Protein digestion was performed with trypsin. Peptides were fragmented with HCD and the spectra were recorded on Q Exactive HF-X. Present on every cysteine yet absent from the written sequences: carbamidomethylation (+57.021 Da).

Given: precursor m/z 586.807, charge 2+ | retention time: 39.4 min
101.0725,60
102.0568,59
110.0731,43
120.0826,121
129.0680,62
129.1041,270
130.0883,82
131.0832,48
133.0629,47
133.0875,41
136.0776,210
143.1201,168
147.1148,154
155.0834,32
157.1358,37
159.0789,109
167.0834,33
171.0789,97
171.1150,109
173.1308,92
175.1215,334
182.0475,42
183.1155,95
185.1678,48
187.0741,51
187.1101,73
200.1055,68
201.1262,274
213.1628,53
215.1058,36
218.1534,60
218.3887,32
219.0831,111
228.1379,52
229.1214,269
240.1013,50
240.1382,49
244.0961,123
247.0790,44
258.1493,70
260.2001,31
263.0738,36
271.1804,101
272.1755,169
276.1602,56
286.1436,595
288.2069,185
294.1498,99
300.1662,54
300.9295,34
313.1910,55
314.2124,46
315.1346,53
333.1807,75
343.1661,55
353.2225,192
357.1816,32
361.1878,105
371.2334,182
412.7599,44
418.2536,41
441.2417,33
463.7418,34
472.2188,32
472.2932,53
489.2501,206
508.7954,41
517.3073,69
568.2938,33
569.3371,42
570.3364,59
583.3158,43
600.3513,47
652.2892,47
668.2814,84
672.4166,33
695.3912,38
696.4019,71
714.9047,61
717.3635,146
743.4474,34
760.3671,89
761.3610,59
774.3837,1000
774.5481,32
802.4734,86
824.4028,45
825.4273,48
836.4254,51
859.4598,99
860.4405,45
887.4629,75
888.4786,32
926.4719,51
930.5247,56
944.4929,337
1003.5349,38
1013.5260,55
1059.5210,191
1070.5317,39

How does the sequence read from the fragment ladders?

Converting the precursor at m/z 586.807 (2+) to neutral mass gives 1171.599 Da.

The y ions, taken from the C-terminus, build up from water plus a proton (19.018):
y1 175.1215: +156.1037 = R
y(n) 361.1878: +186.0663 = a gap (could be W, or A + D, or E + G, in either order)
y(n) 489.2501: +128.0623 = Q
y(n) 717.3635: +228.1134 = a gap (could be D + L/I, or E + V, in either order)
y(n) 774.3837: +57.0202 = G
y(n) 887.4629: +113.0792 = L/I
y(n) 944.4929: +57.0300 = G
y(n) 1059.5210: +115.0281 = D
Last y -> MH+ (whole peptide): 113.09 = L/I

We read the b series from the N-terminus, starting from a proton (1.007):
b2 229.1214: +228.1141 = a gap (could be D + L/I, or E + V, in either order)
b3 286.1436: +57.0222 = G

Together the steps give LDGLG[gap 228.1134]Q[gap 186.0663]R, with each open stretch written as its mass. I and L are not distinguished.

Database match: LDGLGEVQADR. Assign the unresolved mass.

228.1134: EV, 228.111 by calculation
186.0663: AD, 186.064 by calculation
Its calculated mass is 1171.583 Da, and the precursor gives 1171.599.

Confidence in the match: firm
Fragment matches: y1 175.1215, y3 361.1878, y4 489.2501, y6 717.3635, y7 774.3837, y8 887.4629, y9 944.4929, y10 1059.5210, b2 229.1214, b3 286.1436, y4-NH3 472.2188, y9-H2O(2+) 463.7418, a2 201.1262, a3 258.1493, internal GLG 228.1379, internal QAD 315.1346, internal DGLG 343.1661, internal EVQ 357.1816, immonium Q 101.0725, immonium E 102.0568